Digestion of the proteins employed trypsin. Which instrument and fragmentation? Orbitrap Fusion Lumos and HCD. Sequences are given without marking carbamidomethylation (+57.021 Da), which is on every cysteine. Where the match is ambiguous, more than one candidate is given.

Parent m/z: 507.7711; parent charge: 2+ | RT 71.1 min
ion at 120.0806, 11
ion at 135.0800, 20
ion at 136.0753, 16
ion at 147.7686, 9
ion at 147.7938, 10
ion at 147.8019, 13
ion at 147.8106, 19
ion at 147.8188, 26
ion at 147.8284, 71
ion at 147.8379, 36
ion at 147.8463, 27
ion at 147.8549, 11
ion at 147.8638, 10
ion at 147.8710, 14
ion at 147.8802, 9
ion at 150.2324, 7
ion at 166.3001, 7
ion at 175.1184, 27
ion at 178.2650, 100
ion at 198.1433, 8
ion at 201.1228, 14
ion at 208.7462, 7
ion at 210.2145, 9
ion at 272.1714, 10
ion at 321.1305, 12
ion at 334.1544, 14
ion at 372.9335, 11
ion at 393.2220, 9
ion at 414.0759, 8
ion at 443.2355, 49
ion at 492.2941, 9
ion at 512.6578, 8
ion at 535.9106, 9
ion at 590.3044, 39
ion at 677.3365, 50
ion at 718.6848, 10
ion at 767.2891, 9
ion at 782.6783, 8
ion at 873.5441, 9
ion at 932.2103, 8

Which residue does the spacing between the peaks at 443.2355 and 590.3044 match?
The gap amounts to 147.0689; the matching residue is phenylalanine (F) at residue mass 147.0684.

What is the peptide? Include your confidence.
1. (-17.03)-QLLSFGNPR, probability 99%

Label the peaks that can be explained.
677.3365 -> y6+ | 443.2355 -> y4+ | 590.3044 -> y5+ | 175.1184 -> y1+ | 120.0806 -> imm(F) | 272.1714 -> y2+

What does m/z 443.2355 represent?
The signal at m/z 443.2355 is annotated y4+: the last 4 residues (GNPR), charge 1+.

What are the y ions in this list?
y1, y2, y4, y5 and y6.

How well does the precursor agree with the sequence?
Against the calculated m/z of 507.7720, the error is -1.8 ppm.